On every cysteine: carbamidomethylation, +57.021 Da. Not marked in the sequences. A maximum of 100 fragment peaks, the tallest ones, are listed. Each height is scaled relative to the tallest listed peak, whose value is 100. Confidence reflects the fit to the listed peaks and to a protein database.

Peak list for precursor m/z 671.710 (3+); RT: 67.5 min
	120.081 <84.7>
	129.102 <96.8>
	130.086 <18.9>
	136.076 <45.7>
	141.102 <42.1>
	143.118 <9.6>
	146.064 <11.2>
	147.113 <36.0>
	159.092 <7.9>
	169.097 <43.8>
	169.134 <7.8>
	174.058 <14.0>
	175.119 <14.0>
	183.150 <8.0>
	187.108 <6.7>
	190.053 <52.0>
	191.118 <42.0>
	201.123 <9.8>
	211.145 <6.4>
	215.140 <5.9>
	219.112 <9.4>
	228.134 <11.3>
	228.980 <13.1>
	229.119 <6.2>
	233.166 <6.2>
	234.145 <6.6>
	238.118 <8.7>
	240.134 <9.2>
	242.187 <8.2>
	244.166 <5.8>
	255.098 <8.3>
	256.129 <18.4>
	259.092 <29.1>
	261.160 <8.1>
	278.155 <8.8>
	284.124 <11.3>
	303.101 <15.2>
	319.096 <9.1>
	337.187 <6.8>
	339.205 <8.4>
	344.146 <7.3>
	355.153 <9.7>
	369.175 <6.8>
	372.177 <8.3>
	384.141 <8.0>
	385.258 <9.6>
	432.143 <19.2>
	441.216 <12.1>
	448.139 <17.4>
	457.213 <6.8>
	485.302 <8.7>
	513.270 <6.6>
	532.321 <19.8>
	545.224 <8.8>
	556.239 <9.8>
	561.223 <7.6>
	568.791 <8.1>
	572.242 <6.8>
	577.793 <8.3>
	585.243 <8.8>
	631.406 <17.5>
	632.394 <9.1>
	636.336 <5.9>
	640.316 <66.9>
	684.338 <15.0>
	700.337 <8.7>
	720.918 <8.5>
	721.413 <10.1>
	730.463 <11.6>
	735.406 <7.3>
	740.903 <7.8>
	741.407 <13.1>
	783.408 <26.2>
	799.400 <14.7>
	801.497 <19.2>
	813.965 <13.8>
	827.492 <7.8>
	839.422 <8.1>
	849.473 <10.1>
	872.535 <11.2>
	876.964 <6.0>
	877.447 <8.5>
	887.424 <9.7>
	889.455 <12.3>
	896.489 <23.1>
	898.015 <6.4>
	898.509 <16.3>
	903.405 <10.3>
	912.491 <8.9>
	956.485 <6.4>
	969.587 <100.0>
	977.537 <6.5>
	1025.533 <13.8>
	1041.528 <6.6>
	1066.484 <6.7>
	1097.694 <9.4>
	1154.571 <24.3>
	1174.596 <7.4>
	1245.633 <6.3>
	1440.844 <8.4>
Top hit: AFPASVN[+0.9840]DLKPAAVVFPLR - very likely
Mods: deamidation on N7 | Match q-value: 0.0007 | Measured neutral mass: 2012.108 Da | Residues whose order the peaks leave open: A1-F2, S5-V6, N7-L9, P17-L18
Fragment annotation: 969.59: y9, 120.08: immonium F, 191.12: a2, 532.32: y4, 801.50: y7, 256.13: int PAS, 175.12: y1, 813.97: y15 2+, 741.41: b15 2+, 730.46: y6, 872.54: y8, 849.47: y16 2+, 385.26: y3, 219.11: b2, 1097.69: y10, 240.13: int PAA, 238.12: int PAS-H2O, 485.30: y9 2+, 720.92: y13 2+, 1440.84: y13, 339.21: int PAAV, 344.15: int N[+0.9840]DL, 898.02: y17 2+

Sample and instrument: Sample conditions: organism: Metallosphaera javensis; material: whole cells; treatment: none (host monoculture). Proteins were cut into peptides with trypsin. MS instrument: Orbitrap Exploris 480 | fragmentation: HCD.